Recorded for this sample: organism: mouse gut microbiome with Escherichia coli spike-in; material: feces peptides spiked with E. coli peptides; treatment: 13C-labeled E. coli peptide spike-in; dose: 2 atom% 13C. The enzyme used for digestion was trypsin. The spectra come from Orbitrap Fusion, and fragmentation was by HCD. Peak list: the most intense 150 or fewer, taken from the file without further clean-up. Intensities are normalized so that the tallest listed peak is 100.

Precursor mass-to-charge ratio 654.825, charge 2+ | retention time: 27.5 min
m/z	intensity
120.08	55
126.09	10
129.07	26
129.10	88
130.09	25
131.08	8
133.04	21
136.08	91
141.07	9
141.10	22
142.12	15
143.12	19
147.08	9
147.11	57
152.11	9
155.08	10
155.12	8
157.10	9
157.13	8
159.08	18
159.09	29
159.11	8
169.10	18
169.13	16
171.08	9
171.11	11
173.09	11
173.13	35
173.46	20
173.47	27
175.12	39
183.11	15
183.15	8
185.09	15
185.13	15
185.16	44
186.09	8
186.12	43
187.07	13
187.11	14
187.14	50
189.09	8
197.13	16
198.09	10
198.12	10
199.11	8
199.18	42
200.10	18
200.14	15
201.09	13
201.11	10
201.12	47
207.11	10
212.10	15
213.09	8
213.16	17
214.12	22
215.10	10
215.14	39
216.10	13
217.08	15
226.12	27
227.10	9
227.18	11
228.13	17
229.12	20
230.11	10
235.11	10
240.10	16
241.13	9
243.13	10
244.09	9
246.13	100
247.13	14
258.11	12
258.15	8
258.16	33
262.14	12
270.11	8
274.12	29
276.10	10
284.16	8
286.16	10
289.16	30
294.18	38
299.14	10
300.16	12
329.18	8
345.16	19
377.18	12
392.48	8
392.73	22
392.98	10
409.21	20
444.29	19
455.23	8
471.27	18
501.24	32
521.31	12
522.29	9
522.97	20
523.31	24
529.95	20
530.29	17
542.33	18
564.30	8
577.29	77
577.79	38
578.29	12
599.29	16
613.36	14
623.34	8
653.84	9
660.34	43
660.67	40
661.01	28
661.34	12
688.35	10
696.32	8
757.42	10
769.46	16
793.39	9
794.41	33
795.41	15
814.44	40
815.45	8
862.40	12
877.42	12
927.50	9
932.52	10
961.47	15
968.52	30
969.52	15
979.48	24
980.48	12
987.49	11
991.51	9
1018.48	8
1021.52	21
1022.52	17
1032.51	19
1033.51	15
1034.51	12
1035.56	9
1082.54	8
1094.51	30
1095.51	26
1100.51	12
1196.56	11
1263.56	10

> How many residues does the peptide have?
Length: 12 residues.

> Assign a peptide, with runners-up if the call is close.
LTDGQGNTIDFK
Estimated confidence: 99%
Runners-up: none found

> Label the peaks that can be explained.
immonium F 120.08; y_1-H2O 129.10; y_1-NH3 130.09; y_1 147.11; a_2 187.14; b_2-H2O 197.13; b_2 215.14; y_2 294.18; y_3 409.21; y_4 522.29; y_5 623.34; y_7 794.41; y_7 iso1 795.41; y_9-H2O 961.47; y_9 979.48; y_9 iso1 980.48; y_10 1094.51; y_10 iso1 1095.51

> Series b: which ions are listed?
b2.

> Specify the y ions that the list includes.
y1, y2, y3, y4, y5, y7, y9 and y10.

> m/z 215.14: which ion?
m/z 215.14: b_2, the first 2 residues (LT), charge 1+.

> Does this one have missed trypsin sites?
None were missed.